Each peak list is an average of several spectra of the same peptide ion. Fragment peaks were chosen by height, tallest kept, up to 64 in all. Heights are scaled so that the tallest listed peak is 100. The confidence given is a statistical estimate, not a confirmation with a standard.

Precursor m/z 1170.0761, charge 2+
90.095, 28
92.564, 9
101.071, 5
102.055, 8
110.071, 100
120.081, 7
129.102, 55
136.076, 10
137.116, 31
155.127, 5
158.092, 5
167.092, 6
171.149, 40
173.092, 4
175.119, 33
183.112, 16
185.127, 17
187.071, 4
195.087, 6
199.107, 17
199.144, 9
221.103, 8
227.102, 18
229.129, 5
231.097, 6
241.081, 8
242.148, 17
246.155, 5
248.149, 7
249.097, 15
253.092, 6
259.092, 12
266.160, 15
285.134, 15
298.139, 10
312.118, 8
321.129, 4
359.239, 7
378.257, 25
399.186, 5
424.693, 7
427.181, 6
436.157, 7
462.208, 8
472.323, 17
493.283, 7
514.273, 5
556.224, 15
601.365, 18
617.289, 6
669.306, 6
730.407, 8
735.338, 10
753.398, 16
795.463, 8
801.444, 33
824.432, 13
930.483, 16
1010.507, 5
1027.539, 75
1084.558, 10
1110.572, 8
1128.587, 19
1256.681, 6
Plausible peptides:
#1 VVM[+15.9949]SNHDFHKTPEAEEIIAR	good, 95%
Backbone bonds with an ion: 12 of 19; Source protein: 3-dehydroquinate dehydratase (aroD, P05194); Taxon: Escherichia coli; Residues the ladder does not order: M3-H9
Assigned peaks:
90.095, 28 n/a
92.564, 9 n/a
101.071, 5 n/a
102.055, 8 imm E
110.071, 100 imm H
120.081, 7 imm F
129.102, 55 n/a
136.076, 10 n/a
137.116, 31 n/a
155.127, 5 n/a
158.092, 5 y1-NH3
167.092, 6 n/a
171.149, 40 a2
173.092, 4 n/a
175.119, 33 y1
183.112, 16 n/a
185.127, 17 IA internal
187.071, 4 n/a
195.087, 6 n/a
199.107, 17 TP internal
199.144, 9 b2
221.103, 8 n/a
227.102, 18 PE internal
229.129, 5 y2-NH3
231.097, 6 EE-CO internal
241.081, 8 EE-H2O internal
242.148, 17 n/a
246.155, 5 y2
248.149, 7 n/a
249.097, 15 n/a
253.092, 6 HD internal
259.092, 12 EE internal
266.160, 15 HK internal
285.134, 15 FH internal
298.139, 10 PEA internal
312.118, 8 n/a
321.129, 4 n/a
359.239, 7 y3
378.257, 25 n/a
399.186, 5 TPEA internal
424.693, 7 n/a
427.181, 6 PEAE internal
436.157, 7 n/a
462.208, 8 n/a
472.323, 17 y4
493.283, 7 n/a
514.273, 5 FHKT internal
556.224, 15 PEAEE internal
601.365, 18 y5
617.289, 6 n/a
669.306, 6 PEAEEI internal
730.407, 8 y6
735.338, 10 b7-CH4SO
753.398, 16 n/a
795.463, 8 n/a
801.444, 33 y7
824.432, 13 n/a
930.483, 16 y8
1010.507, 5 y9-NH3
1027.539, 75 y9
1084.558, 10 n/a
1110.572, 8 y10-H2O
1128.587, 19 y10
1256.681, 6 y11

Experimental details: The sample comes from Escherichia coli. Fragmentation | HCD.